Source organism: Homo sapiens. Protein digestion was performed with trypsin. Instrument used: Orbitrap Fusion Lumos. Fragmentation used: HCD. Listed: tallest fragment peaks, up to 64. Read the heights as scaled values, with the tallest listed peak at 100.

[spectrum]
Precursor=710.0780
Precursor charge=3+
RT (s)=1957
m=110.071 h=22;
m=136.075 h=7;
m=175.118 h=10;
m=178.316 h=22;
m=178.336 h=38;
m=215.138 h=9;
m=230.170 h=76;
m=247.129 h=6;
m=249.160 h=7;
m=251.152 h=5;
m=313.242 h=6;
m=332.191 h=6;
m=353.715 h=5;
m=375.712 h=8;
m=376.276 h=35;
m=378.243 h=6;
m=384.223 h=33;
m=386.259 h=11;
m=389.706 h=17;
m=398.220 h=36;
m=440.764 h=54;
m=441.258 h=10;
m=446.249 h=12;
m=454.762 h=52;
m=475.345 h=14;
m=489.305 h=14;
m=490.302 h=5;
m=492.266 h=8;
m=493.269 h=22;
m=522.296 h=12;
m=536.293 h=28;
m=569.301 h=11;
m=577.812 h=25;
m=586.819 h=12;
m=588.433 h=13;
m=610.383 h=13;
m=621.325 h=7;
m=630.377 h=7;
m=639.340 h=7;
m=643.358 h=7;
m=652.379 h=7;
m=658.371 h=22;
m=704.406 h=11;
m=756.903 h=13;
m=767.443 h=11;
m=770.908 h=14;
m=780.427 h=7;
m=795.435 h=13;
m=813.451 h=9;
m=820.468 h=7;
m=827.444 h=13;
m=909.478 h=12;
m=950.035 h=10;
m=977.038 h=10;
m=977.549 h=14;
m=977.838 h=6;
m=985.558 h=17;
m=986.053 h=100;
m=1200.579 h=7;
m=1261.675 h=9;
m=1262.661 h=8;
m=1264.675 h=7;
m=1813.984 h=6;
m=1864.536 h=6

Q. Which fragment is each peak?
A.
- 376.276: y1
- 475.345: y2
- 588.433: y3
- 610.383: y6(2+)
- 820.468: y9(2+)
- 489.305: b2
- 652.379: b3
- 780.427: b4
- 909.478: b5
- 770.908: b8(2+)
- 827.444: b9(2+)
- 704.406: precursor-NH3(3+)
- 136.075: immonium Y
- 230.170: cleaved tag

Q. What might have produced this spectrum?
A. {"MK(+229.16)YQEC(+57.02)NK(+229.16)IVK(+229.16)": "99%"}

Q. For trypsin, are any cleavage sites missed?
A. 2 found, after K2 and K8.

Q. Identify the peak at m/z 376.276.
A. Identity of m/z 376.276: y1 - the last residue (K), charge 1+.